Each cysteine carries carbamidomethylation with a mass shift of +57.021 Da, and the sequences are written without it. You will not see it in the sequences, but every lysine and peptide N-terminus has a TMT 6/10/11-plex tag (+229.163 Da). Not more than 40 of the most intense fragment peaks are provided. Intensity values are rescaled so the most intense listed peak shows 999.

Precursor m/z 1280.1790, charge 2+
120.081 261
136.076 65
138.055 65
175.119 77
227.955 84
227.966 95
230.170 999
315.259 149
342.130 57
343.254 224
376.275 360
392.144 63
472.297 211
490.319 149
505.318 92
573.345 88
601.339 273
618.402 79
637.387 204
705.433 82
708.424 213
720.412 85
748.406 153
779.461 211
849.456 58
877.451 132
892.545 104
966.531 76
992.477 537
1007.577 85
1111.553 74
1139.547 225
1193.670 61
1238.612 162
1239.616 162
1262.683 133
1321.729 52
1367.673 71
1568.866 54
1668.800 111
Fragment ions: 376.275 (y_1), 490.319 (y_2), 637.387 (y_3), 708.424 (y_4), 779.461 (y_5), 892.545 (y_6), 1007.577 (y_7), 1193.670 (y_9), 1321.729 (y_10), 343.254 (b_1), 472.297 (b_2), 601.339 (b_3), 748.406 (b_4), 877.451 (b_5), 992.477 (b_6), 1139.547 (b_7), 1238.612 (b_8), 315.259 (a_1), 573.345 (a_3), 720.412 (a_4), 849.456 (a_5), 1111.553 (a_7), 392.144 (FED internal), 120.081 (imm. F), 230.170 (tag ion), 1239.616 (b_8 13C)
Candidate sequences:
1) IEEFEDFVQSVDIAAFNK (confidence 0.99)
Precursor mass error: +4.9 ppm | Bonds covered: 16 of 17 | Source protein: Probable elongation factor 1-beta (eEF1beta, O96827) | Protein positions: 204-221

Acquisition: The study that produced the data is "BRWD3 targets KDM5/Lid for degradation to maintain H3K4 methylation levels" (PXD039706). Sample from Drosophila melanogaster. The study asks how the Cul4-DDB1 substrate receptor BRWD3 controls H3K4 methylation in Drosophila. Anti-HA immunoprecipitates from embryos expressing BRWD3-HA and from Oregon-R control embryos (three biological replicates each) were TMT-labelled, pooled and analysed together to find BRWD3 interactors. Digested with trypsin. The instrument was Orbitrap Fusion, and the fragmentation method was HCD.